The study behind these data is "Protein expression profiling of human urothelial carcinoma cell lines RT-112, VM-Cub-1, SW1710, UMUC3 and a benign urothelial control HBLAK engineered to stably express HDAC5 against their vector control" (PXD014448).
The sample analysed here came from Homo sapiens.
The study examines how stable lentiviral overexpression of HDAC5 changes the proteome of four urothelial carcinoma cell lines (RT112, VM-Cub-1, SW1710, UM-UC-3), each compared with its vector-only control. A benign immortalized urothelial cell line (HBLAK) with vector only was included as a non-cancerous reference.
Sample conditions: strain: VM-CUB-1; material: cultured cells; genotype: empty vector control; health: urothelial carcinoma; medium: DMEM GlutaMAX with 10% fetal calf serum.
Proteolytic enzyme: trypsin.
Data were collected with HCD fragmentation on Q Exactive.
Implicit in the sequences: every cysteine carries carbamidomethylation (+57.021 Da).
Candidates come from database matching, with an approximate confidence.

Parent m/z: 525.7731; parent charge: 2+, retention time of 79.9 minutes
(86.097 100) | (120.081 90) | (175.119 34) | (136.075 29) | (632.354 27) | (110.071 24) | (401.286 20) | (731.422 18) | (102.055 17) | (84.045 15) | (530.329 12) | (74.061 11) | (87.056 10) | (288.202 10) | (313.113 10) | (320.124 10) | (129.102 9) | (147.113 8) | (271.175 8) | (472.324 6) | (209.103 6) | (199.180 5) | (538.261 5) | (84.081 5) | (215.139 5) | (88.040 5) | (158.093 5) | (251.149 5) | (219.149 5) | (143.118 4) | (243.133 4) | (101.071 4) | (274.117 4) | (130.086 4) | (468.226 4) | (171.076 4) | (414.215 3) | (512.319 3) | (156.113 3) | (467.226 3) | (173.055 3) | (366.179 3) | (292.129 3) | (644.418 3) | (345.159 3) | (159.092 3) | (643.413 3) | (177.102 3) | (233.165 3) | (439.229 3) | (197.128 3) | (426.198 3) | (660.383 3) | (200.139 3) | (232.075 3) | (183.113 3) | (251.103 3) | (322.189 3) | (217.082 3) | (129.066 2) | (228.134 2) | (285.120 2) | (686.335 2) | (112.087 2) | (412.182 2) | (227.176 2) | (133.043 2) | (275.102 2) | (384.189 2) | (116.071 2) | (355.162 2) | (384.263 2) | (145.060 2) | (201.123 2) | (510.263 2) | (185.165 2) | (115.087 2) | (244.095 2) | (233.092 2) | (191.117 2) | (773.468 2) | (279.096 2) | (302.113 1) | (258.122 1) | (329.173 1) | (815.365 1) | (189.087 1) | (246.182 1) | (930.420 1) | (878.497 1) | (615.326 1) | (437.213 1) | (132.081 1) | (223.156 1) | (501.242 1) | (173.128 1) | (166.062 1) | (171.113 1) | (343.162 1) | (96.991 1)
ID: DGFVCALLR
Confidence in the match: almost certain, 99%
Other contenders: none
Intensity explained: 54%
Backbone bonds with an ion: 7 of 8
Organism: Homo sapiens
Residues whose order the peaks leave open: D1-G2
Ion assignments: [(86.097, "immonium L/I"), (120.081, "immonium F"), (175.119, "y1"), (632.354, "y5"), (401.286, "y3"), (731.422, "y6"), (288.202, "y2"), (320.124, "b3"), (271.175, "y2-NH3"), (472.324, "y4"), (199.180, "internal-LL-CO"), (88.040, "a1"), (158.093, "y1-NH3"), (173.055, "b2"), (292.129, "a3"), (345.159, "internal-CAL"), (232.075, "internal-CA"), (112.087, "immonium R-NH3"), (227.176, "internal-LL"), (133.043, "immonium C(cam)"), (384.263, "y3-NH3"), (145.060, "a2"), (302.113, "b3-H2O"), (878.497, "y7"), (615.326, "y5-NH3")]